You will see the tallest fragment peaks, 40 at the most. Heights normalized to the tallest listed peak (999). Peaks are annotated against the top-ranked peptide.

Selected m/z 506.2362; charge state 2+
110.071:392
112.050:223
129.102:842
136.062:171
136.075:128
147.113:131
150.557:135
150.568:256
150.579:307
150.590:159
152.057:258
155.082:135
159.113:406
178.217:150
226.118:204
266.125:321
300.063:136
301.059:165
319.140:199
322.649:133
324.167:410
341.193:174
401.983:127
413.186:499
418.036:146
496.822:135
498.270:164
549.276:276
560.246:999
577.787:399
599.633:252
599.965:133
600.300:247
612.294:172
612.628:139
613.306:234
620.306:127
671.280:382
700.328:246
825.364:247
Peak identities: {"y2": 319.140, "y5": 560.246, "y7": 825.364, "y7++": 413.186, "b3": 324.167, "b5": 549.276, "y6-NH3": 671.280, "a2": 159.113, "imm H": 110.071, "imm Y": 136.075}
Interpretation: SVHQPGSHY
Probability correct: 99%
Mods: none | Chemical formula: C44H62N14O14 | Calculated mass: 1010.4570 Da | Precursor mass error: +0.8 ppm | Protein match: Cysteine-rich PDZ-binding protein (CRIPT, Q9P021) | Organism: Homo sapiens | Measured neutral mass: 1010.458 Da | Stretches of unproven order: S1-V2, G6-S7, H8-Y9

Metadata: Sample from Homo sapiens. Sample details: extract: HLA-I bound peptides (immunoprecipitation). Protease digestion: not performed. Spectra were acquired by HCD fragmentation; the instrument was Orbitrap Fusion Lumos.